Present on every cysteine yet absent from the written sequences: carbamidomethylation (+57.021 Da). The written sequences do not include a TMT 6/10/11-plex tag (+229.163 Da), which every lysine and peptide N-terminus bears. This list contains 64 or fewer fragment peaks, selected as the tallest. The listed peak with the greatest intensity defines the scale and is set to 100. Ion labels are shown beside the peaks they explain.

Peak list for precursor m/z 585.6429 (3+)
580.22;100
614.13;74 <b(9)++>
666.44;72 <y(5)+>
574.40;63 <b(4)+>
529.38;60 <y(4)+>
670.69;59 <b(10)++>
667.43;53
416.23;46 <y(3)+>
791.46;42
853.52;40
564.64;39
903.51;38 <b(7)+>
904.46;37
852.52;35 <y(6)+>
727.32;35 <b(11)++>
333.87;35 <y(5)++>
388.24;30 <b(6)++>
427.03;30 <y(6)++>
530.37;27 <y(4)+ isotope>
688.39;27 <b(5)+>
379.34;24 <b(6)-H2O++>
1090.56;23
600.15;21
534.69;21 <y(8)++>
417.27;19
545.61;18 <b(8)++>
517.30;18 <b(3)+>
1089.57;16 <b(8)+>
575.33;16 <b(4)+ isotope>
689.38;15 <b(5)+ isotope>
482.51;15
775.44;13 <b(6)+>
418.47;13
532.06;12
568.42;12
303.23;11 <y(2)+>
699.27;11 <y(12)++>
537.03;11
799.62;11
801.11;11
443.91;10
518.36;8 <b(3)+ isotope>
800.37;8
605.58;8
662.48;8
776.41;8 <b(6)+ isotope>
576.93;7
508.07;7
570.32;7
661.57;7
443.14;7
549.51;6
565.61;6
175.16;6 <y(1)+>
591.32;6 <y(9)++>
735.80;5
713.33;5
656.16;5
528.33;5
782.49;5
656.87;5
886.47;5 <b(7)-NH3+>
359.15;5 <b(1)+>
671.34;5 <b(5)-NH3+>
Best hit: ESAGNSQWHLLQR, 99%
Elemental formula: C73[13C]4H120N23[15N]O23
Theoretical neutral mass: 1753.9063 Da
Explained intensity: 59%
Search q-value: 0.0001
Protein's organism: Homo sapiens
Order not fixed by the main ion series: S2-A3

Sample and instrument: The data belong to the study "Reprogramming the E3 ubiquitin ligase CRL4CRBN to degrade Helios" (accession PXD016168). Species sampled: Homo sapiens. The sample: run type: fraction series; strain: Jurkat; material: cells; health: T-cell acute lymphoblastic leukemia cell line; time: 4 hours; tmt channels: vehicle (DMSO) x3, ALV1 1 µM, ALV2 1 µM; fraction: 10. Enzyme used for proteolysis: trypsin. Tandem mass spectra were obtained on Orbitrap Fusion Lumos by means of CID fragmentation. Fragments were measured at unit resolution, so match them within 0.5 m/z.